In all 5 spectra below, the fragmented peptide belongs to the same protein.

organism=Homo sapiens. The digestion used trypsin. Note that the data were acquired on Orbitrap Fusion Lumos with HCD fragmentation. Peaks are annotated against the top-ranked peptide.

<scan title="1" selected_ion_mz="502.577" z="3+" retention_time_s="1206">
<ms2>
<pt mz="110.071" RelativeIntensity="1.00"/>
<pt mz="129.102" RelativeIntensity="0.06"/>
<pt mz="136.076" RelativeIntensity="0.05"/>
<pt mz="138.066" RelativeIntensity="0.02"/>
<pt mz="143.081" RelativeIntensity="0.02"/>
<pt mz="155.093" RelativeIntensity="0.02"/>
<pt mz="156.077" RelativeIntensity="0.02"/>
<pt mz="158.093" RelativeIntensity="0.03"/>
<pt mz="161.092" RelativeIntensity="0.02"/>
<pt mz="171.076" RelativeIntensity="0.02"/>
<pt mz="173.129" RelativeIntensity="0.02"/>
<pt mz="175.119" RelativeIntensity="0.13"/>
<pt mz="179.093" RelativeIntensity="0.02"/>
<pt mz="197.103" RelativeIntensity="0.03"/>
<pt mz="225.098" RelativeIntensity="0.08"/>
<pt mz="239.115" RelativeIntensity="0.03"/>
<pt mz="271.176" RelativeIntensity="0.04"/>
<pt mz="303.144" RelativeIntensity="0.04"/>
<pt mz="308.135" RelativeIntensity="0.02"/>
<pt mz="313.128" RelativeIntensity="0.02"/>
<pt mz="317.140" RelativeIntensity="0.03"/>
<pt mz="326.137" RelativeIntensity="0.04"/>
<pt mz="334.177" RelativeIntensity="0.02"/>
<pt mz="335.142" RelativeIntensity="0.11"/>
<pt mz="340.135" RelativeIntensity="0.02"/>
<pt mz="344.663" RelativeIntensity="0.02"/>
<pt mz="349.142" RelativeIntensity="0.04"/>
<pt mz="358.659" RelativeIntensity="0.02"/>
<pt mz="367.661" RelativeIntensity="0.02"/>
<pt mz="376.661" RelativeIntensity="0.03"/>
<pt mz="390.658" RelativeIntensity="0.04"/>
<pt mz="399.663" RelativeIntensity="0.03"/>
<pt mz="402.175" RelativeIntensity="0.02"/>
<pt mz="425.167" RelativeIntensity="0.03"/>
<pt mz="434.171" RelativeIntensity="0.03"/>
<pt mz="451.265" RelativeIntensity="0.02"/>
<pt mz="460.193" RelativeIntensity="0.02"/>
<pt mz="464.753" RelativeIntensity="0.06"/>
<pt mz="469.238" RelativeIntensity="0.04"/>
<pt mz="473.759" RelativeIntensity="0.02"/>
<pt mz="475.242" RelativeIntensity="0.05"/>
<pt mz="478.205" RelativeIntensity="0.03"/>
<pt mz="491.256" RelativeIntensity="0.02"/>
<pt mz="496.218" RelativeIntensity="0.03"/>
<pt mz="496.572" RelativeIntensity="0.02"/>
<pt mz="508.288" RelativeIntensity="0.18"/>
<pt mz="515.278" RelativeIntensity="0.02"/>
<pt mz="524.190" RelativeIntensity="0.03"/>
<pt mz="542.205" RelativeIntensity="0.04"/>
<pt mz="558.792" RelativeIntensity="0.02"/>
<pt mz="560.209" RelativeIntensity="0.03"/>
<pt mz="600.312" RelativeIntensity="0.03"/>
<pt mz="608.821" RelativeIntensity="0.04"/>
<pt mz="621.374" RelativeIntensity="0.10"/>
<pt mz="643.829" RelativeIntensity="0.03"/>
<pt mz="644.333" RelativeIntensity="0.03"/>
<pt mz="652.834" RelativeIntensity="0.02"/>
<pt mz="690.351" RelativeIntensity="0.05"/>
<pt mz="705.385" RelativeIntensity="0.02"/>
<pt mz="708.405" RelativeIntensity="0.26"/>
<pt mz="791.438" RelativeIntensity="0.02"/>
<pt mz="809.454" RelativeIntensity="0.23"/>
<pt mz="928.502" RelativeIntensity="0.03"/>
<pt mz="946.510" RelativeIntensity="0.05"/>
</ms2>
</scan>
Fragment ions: y1 +R at 175.119, y3 +YI at 451.265, y4 +G at 508.288, y5 +I at 621.374, y6 +S at 708.405, y7 +T at 809.454, y8 +H at 946.510, y8(2+) at 473.759, b2 +HS at 225.098, b5 +M(ox)ST at 560.209, b6(2+) +H at 349.142, b7(2+) +T at 399.663, y1-NH3 at 158.093, y2-NH3 at 271.176, y4-NH3 at 491.256, y7-H2O at 791.438, y8-H2O at 928.502, y8-H2O(2+) at 464.753, y9-H2O(2+) at 515.278, y10-H2O(2+) at 558.792, b3-CH4SO at 308.135, b5-CH4SO at 496.218, b5-H2O at 542.205, b6-H2O(2+) at 340.135, b7-H2O(2+) at 390.658, b8-H2O(2+) at 434.171, a2 at 197.103, precursor-H2O(3+) at 496.572, internal-TH at 239.115, internal-IGY at 334.177, immonium H at 110.071, immonium Y at 136.076
Leading candidate: HSM(ox)STHTSIGYIR
Probability: 99%
Competing matches: none in contention

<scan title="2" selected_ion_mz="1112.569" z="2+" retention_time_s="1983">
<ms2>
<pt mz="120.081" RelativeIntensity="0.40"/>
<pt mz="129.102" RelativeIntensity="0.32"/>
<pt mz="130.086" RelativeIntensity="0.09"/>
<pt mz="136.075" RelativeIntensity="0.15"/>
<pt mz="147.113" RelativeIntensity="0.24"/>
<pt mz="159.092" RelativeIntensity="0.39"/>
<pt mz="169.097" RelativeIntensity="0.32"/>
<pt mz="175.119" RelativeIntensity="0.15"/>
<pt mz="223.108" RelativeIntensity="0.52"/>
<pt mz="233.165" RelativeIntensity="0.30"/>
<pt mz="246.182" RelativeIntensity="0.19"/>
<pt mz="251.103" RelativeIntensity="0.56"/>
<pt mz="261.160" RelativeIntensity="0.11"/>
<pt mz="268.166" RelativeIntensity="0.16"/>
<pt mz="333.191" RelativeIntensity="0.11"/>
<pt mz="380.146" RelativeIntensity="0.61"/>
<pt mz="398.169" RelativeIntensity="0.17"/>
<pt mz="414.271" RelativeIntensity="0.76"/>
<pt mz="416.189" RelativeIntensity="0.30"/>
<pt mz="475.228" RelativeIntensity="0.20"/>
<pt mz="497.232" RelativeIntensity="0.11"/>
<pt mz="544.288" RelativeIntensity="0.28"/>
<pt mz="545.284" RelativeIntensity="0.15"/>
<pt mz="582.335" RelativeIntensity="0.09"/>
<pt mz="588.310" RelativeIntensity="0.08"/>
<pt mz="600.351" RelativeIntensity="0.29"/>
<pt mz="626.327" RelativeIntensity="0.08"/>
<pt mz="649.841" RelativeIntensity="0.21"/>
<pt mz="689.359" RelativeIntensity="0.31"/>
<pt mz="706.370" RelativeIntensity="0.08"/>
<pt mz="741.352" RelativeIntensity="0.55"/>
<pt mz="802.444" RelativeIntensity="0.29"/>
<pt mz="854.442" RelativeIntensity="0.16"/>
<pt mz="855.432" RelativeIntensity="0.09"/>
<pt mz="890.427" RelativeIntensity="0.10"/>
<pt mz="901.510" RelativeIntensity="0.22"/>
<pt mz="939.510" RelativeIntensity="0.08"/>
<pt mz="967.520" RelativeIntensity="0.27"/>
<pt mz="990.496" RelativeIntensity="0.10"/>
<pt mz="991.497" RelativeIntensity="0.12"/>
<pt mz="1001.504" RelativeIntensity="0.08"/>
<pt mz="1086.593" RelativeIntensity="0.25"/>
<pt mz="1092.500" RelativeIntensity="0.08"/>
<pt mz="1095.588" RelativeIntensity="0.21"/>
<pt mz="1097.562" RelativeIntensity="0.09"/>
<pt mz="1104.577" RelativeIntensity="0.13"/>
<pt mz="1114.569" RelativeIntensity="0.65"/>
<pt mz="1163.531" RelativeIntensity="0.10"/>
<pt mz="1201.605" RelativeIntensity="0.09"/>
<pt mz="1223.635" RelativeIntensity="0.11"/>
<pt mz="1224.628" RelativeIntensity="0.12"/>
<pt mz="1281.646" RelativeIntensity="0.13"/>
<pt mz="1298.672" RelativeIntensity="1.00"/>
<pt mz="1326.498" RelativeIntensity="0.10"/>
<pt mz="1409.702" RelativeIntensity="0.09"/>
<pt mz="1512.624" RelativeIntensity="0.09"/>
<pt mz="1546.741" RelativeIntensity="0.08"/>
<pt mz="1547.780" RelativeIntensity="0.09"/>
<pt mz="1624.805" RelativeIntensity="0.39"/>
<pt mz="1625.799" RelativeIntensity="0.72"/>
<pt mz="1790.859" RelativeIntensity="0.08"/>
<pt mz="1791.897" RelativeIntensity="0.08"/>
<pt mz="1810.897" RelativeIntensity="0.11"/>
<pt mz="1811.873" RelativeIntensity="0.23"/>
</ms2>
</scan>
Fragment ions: y1 +K at 147.113, y2 +V at 246.182, y4 +PA at 414.271, y5 +W at 600.351, y9 at 1001.504, b4 at 416.189, b6 +PL at 626.327, b7 +D at 741.352, b8 +I at 854.442, b9 +I at 967.520, b10 +Q at 1095.588, b11 +Q at 1223.635, b15 at 1624.805, y1-H2O at 129.102, y1-NH3 at 130.086, internal-PAV at 268.166, immonium W at 159.092, b11 isotope at 1224.628, b15 isotope at 1625.799
Leading candidate: GSRDPLDIIQQGQTDWPAVK
Probability: 99%
Competing matches: none in contention

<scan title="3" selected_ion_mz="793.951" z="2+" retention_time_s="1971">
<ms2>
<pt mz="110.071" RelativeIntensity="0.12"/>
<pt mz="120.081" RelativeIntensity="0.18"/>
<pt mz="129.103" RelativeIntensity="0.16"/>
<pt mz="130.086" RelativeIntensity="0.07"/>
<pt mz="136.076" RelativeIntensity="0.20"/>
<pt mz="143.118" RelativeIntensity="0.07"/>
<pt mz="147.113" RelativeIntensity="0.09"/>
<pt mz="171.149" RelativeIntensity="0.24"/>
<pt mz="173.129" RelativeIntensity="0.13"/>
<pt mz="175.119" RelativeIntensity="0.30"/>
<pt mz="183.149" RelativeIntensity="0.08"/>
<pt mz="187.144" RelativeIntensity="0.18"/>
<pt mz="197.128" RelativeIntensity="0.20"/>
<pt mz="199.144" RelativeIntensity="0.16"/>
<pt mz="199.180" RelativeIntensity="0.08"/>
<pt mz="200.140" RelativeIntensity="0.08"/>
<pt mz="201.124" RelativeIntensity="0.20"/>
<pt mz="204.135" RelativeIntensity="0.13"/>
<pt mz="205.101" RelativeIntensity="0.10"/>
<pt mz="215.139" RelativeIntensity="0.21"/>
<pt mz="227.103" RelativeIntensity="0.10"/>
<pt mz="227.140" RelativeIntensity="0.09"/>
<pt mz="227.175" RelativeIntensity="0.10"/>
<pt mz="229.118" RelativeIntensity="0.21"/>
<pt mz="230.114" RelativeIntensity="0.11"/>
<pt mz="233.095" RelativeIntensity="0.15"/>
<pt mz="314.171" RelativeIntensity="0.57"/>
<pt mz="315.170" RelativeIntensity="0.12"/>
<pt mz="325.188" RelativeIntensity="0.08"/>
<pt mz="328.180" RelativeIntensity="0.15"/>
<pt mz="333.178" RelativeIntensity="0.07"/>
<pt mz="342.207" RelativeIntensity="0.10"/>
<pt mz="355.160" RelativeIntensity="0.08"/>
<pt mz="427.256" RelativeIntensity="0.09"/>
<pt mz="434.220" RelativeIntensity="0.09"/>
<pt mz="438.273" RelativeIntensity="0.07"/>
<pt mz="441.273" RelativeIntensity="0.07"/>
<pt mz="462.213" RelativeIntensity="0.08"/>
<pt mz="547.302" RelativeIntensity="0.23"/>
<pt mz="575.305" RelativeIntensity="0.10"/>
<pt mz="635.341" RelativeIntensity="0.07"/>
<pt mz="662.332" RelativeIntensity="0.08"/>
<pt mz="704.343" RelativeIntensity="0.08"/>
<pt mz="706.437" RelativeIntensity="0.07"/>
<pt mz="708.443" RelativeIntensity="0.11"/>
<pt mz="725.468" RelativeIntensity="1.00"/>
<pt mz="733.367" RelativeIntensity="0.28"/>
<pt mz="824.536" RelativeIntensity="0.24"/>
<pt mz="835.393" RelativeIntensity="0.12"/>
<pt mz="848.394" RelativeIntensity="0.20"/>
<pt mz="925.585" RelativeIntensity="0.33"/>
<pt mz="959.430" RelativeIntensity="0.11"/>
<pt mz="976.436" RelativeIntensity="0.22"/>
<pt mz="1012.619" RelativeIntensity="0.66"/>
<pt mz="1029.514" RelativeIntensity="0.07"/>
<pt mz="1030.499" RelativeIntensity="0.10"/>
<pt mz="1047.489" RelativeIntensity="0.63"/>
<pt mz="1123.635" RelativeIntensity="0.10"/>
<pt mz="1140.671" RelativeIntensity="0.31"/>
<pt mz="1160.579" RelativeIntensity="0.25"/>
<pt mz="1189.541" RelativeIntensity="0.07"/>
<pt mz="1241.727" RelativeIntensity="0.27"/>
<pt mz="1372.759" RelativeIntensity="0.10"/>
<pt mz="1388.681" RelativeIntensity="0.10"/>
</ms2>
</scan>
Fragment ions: y1 +R at 175.119, y6 at 725.468, y7 +V at 824.536, y8 +T at 925.585, y9 +S at 1012.619, y10 +Q at 1140.671, y11 +T at 1241.727, y12 +M at 1372.759, b2 +IT at 215.139, y6-NH3 at 708.443, y10-NH3 at 1123.635, b2-H2O at 197.128, a2 at 187.144, internal-PLN at 325.188, internal-PLNL at 438.273
Leading candidate: ITMTQSTVPLNLIR
Probability: 99%
Competing matches: none in contention

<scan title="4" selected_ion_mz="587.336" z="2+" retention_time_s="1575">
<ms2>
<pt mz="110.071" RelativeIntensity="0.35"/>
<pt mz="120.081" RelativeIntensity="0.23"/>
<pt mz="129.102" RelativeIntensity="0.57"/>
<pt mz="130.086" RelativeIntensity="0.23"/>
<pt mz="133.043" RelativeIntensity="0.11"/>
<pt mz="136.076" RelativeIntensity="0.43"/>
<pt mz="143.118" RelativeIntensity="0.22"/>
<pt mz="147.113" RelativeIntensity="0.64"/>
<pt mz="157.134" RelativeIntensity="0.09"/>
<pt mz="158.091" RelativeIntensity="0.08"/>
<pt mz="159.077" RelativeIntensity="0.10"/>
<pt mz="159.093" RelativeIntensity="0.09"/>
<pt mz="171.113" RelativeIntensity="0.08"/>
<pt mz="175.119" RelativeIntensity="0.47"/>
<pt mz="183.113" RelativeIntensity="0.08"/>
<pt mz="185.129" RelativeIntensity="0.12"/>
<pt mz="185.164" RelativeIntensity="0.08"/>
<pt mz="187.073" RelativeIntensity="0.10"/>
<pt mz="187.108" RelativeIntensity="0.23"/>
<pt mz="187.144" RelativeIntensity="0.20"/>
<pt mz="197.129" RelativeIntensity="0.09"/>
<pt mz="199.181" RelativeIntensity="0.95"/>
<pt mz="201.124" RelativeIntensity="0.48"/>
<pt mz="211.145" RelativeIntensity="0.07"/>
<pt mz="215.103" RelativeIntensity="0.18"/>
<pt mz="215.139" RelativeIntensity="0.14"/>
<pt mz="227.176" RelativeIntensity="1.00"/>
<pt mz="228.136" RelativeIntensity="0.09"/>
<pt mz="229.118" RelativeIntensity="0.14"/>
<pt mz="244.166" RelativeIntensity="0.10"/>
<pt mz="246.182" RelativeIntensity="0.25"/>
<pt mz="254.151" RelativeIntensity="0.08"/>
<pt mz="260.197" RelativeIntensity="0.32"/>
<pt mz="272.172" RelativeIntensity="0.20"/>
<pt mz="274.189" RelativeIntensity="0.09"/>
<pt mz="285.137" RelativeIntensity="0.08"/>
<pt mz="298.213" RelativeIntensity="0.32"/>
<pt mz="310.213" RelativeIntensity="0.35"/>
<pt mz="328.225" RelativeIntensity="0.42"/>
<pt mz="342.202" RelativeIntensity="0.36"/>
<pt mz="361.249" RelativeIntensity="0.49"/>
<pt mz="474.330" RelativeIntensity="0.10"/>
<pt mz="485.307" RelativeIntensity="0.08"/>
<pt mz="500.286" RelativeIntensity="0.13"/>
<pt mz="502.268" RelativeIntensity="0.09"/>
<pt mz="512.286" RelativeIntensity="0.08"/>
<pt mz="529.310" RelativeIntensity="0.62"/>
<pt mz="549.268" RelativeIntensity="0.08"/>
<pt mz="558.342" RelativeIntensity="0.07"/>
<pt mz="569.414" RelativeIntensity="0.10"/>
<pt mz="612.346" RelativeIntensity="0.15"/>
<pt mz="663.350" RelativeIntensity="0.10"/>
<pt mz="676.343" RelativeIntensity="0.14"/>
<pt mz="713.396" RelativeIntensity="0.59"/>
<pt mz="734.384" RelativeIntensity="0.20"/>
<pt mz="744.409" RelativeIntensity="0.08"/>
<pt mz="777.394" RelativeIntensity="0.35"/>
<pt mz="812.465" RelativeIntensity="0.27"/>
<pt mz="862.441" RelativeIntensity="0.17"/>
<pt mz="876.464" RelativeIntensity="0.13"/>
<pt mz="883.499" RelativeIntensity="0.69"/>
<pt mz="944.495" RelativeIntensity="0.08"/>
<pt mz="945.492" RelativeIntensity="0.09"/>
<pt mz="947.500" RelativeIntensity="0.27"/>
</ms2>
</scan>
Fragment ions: y1 +R at 175.119, y5 at 529.310, y6 +M(ox) at 676.343, y7 +T at 777.394, y8 +V at 876.464, y9 +A at 947.500, b2 +LL at 227.176, b3 +A at 298.213, y1-NH3 at 158.091, y5-NH3 at 512.286, y6-CH4SO at 612.346, y7-CH4SO at 713.396, y8-CH4SO at 812.465, y9-CH4SO at 883.499, a2 at 199.181
Leading candidate: LLAVTM(ox)PSVAR
Probability: 99%
Competing matches: none in contention

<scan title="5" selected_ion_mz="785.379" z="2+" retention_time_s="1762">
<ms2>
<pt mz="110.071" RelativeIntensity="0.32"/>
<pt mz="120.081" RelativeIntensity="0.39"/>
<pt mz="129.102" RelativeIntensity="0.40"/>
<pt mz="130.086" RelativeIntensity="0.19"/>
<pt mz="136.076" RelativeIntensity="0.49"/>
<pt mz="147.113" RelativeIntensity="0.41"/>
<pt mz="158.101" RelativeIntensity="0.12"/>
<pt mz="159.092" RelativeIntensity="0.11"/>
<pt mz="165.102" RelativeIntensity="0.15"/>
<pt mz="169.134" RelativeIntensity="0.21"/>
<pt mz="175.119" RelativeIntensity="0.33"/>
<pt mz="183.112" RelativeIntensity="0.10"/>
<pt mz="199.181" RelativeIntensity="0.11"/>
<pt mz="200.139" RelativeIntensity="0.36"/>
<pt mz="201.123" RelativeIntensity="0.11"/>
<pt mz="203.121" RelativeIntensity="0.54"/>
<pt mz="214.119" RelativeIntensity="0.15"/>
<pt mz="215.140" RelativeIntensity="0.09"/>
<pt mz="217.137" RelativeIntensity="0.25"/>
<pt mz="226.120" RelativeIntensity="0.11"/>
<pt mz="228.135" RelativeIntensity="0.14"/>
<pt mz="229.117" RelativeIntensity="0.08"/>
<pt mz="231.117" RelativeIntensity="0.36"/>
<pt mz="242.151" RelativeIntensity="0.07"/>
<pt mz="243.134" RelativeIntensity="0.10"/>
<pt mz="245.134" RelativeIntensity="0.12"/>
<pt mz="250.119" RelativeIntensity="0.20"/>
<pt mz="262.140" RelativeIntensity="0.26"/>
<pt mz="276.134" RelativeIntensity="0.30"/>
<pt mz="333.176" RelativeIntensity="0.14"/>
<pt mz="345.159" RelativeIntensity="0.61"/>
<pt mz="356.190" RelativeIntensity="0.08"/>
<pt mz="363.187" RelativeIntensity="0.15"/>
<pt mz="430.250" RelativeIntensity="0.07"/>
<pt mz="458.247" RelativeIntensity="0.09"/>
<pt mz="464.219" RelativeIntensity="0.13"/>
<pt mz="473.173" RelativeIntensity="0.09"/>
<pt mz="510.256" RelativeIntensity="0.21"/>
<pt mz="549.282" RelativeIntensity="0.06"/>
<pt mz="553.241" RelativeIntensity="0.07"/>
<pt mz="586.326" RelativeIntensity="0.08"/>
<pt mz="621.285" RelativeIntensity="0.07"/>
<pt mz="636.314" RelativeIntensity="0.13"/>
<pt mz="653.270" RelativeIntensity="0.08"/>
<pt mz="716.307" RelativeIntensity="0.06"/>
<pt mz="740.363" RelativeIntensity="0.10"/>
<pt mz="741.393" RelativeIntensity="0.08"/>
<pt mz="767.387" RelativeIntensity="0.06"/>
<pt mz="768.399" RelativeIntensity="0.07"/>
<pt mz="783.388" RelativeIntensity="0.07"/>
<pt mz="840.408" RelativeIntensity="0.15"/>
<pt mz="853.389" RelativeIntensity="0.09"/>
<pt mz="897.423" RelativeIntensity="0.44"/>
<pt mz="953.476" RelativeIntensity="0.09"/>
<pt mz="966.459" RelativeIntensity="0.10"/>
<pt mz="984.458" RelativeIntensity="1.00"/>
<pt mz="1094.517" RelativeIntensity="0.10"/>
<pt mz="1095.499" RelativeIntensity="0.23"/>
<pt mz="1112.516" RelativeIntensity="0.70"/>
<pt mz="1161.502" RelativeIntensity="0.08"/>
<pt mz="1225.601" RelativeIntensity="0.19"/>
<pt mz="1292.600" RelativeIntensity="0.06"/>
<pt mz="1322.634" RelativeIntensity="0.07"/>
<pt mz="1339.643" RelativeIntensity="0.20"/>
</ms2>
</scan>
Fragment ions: y1 +R at 175.119, y4 +C(cam)TI at 549.282, y5 +S at 636.314, y6 +F at 783.388, y7 +G at 840.408, y8 +G at 897.423, y9 +S at 984.458, y10 +Q at 1112.516, y11 +L at 1225.601, y12 +N at 1339.643, b2 +MV at 231.117, b3 +N at 345.159, b4 +L at 458.247, y10-NH3 at 1095.499, a2 at 203.121, a4 at 430.250, internal-NL-CO at 200.139, internal-VN at 214.119, internal-TI at 215.140, internal-NL at 228.135, internal-LQ at 242.151, immonium F at 120.081
Leading candidate: MVNLQSGGFSC(cam)TIR
Probability: 99%
Competing matches: none in contention

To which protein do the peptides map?
Teneurin-2 (TENM2, Q9NT68).